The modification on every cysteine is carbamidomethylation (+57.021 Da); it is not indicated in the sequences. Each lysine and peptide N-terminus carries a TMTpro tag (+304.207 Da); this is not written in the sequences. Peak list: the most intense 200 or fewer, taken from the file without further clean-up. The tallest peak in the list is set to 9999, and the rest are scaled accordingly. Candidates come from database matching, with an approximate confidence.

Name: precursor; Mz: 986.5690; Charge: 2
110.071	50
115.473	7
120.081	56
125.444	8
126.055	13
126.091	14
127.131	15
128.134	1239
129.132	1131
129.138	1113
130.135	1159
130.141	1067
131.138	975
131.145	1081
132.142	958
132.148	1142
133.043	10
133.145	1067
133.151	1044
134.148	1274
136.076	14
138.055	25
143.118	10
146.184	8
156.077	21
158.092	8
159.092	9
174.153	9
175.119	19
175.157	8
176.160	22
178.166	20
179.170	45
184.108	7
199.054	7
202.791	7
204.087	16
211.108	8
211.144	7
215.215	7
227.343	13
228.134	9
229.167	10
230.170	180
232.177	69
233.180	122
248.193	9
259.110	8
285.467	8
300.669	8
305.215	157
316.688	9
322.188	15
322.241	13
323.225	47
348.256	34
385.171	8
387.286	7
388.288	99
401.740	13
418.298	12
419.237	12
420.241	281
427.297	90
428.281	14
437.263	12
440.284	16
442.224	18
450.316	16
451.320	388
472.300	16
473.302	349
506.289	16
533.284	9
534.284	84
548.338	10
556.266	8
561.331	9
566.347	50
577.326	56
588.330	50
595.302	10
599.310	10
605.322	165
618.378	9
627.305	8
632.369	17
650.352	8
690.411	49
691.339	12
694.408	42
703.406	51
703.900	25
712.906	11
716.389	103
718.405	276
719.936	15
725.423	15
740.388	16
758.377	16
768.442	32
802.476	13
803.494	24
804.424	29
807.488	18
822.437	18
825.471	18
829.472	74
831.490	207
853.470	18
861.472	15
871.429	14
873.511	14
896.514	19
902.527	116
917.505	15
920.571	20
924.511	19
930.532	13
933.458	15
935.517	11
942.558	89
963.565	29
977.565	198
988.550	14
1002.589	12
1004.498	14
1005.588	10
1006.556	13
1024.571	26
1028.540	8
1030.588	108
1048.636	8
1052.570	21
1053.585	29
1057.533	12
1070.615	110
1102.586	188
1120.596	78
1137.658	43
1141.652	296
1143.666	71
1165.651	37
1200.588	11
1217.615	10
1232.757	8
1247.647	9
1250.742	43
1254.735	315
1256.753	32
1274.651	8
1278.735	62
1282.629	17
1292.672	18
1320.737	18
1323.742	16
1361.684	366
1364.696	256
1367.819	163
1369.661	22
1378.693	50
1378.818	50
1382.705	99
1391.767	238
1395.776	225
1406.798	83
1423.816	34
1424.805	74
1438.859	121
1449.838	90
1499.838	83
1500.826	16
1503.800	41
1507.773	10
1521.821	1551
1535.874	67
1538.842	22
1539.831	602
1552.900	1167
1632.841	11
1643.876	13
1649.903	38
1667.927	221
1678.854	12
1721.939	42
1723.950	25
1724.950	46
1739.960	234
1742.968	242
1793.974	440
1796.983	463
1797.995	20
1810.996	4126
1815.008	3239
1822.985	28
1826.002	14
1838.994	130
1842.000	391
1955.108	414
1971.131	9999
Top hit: DNALLAQLIQDK and a sodium ion in place of a proton (+21.982 Da), position not fixed by the fragments, highly likely
From protein: Syntaxin-binding protein 1 (Stxbp1, P61765)
Protein positions: 197-208
Taxon: Rattus norvegicus
Observed mass: 1971.123 Da
Marked peaks: reporter (127.131), reporter (128.134), reporter (129.132), reporter (129.138), reporter (130.135), reporter (130.141), reporter (131.138), reporter (131.145), reporter (132.142), reporter (132.148), reporter (133.145), reporter (133.151), reporter (134.148), intact tag (305.215), b1 (420.241), y1 (451.320), a2 (506.289), b2 (534.284), a3 (577.326), y2 (588.330), b3 (605.322), a4 (690.411), y3 (716.389), b4 (718.405), y10^2 (719.936), y11-NH3^2 (768.442), a5 (803.494), y4 (829.472), b5 (831.490), b6 (902.527), y5 (942.558), precursor-H2O^2 (977.565), a7 (1002.589), b7 (1030.588), y6-NH3 (1053.585), y6 (1070.615), y7 (1141.652), b8 (1143.666), y8 (1254.735), b9 (1256.753), y9 (1367.819), y10 (1438.859), b11-H2O (1503.800), b11 (1521.821), y11-NH3 (1535.874), y11 (1552.900)

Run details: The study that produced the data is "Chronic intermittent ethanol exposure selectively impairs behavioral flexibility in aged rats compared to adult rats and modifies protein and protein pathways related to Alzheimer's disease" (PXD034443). The sample was sourced from Rattus norvegicus. Sample conditions: material: hippocampus; time: aged (70 weeks old at start); tmt mix: ethanol gavage and water gavage rats; fraction: 8. Proteins were subjected to digestion with trypsin. Tandem mass spectra were obtained on Q Exactive HF.